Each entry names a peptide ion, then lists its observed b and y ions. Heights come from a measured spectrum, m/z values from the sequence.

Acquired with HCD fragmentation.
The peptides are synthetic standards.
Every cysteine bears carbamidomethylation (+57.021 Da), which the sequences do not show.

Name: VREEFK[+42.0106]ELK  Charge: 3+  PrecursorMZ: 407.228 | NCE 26
960.48: 12 b7
831.44: 8 b6
706.41: 21 y5
661.33: 24 b5
560.80: 40 y8++
559.34: 100 y4
514.26: 88 b4
416.22: 6 b6++
389.24: 36 y3
385.22: 16 b3
353.71: 14 y5++
280.18: 15 y4++
260.20: 43 y2
257.63: 7 b4++
256.18: 13 b2
193.11: 1 b3++
147.11: 42 y1

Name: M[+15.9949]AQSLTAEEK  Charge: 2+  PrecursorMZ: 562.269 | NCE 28
976.49: 24 y9
905.46: 71 y8
848.38: 2 b8
777.40: 100 y7
719.34: 2 b7
690.37: 23 y6
648.30: 2 b6
577.28: 46 y5
547.25: 3 b5
476.24: 21 y4
453.23: 7 y8++
434.17: 7 b4
405.20: 10 y3
347.14: 37 b3
276.16: 20 y2
219.08: 49 b2
147.11: 9 y1

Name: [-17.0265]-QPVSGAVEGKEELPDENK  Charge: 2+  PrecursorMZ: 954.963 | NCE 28
1648.77: 5 b16
1519.73: 8 b15
1514.73: 6 y14
1386.67: 17 y12
1307.65: 33 b13
1287.61: 31 y11
1194.56: 16 b12
1158.56: 39 y10
1101.54: 5 y9
1065.52: 6 b11
973.45: 14 y8
936.48: 6 b10
850.92: 6 y16++
844.40: 8 y7
801.39: 27 y15++
757.87: 9 y14++
751.36: 9 b8
715.36: 22 y6
693.84: 8 y12++
622.32: 25 b7
602.28: 100 y5
523.25: 64 b6
505.23: 5 y4
452.21: 30 b5
390.20: 15 y3
261.16: 19 y2
209.09: 5 b2
147.11: 4 y1

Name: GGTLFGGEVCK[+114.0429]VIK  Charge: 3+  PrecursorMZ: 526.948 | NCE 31
1250.66: 3 y10
1103.59: 27 y9
1046.57: 12 y8
989.54: 8 y7
978.43: 1 b10
860.50: 37 y6
761.43: 92 y5
682.37: 17 y11++
625.83: 100 y10++
601.40: 35 y4
552.30: 51 y9++
523.79: 21 y8++
495.28: 12 y7++
476.25: 3 b5
430.75: 18 y6++
381.22: 15 y5++
359.27: 18 y3
329.18: 7 b4
260.20: 31 y2
216.10: 36 b3
147.11: 60 y1
115.05: 14 b2

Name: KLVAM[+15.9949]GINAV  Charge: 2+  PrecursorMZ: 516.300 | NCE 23
914.51: 59 b9
843.48: 62 b8
729.43: 36 b7
691.34: 5 y7
620.31: 3 y6
616.35: 7 b6
559.33: 10 b5
457.76: 100 b9++
422.24: 24 b8++
412.29: 9 b4
365.22: 6 b7++
341.25: 18 b3
303.17: 14 y3
242.19: 4 b2
189.12: 30 y2
118.09: 22 y1

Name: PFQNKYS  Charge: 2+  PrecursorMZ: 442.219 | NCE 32
786.38: 81 y6
639.31: 38 y5
615.32: 42 b5
511.25: 55 y4
487.23: 32 b4
397.21: 71 y3
393.69: 8 y6++
389.70: 30 b6++
373.19: 72 b3
269.11: 61 y2
245.13: 100 b2
106.05: 36 y1

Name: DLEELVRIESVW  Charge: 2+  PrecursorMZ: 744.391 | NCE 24
1283.68: 98 b11
1184.62: 30 b10
1130.62: 12 y9
1097.58: 39 b9
1001.58: 17 y8
888.49: 23 y7
855.46: 14 b7
789.43: 22 y6
633.32: 20 y5
600.29: 12 b5
592.81: 19 b10++
487.20: 16 b4
358.16: 16 b3
304.17: 21 y2
229.12: 29 b2
205.10: 100 y1

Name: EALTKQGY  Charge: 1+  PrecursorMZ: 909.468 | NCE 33
728.39: 25 b7
709.39: 12 y6
671.37: 100 b6
596.30: 44 y5
543.31: 13 b5
495.26: 90 y4
415.22: 69 b4
367.16: 28 y3
314.17: 57 b3
201.09: 65 b2
182.08: 12 y1

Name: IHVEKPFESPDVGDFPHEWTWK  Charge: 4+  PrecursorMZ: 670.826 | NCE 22
810.72: 100 y20+++
775.88: 50 b14++
565.77: 50 y8++
251.15: 75 b2

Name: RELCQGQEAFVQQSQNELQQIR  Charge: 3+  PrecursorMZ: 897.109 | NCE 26
1470.77: 13 y12
1446.68: 27 b12
1371.70: 47 y11
1318.62: 83 b11
1243.64: 73 y10
1219.55: 100 b10
1115.58: 100 y9
1073.50: 17 b18++
1072.48: 60 b9
1028.55: 47 y8
1001.45: 33 b8
900.49: 57 y7
831.39: 10 b14++
787.87: 37 b13++
786.45: 17 y6
687.32: 17 b5
659.81: 20 b11++
657.40: 17 y5
610.28: 53 b10++
544.32: 40 y4
536.75: 50 b9++
501.23: 33 b8++
416.26: 43 y3
288.20: 17 y2
175.12: 57 y1

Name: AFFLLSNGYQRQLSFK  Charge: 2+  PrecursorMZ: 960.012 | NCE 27
1772.91: 11 b15
1625.84: 25 b14
1553.84: 12 y13
1538.81: 34 b13
1440.76: 52 y12
1425.73: 9 b12
1327.68: 100 y11
1297.67: 16 b11
1240.64: 50 y10
1126.60: 29 y9
1069.58: 10 y8
906.52: 14 y7
850.96: 48 y14++
850.45: 7 b8
813.43: 20 b14++
778.46: 13 y6
777.43: 30 y13++
769.91: 6 b13++
720.88: 19 y12++
713.37: 14 b12++
679.38: 5 b6
664.34: 18 y11++
622.36: 7 y5
592.35: 21 b5
494.30: 10 y4
479.27: 40 b4
381.21: 42 y3
366.18: 86 b3
294.18: 27 y2
219.11: 21 b2
147.11: 18 y1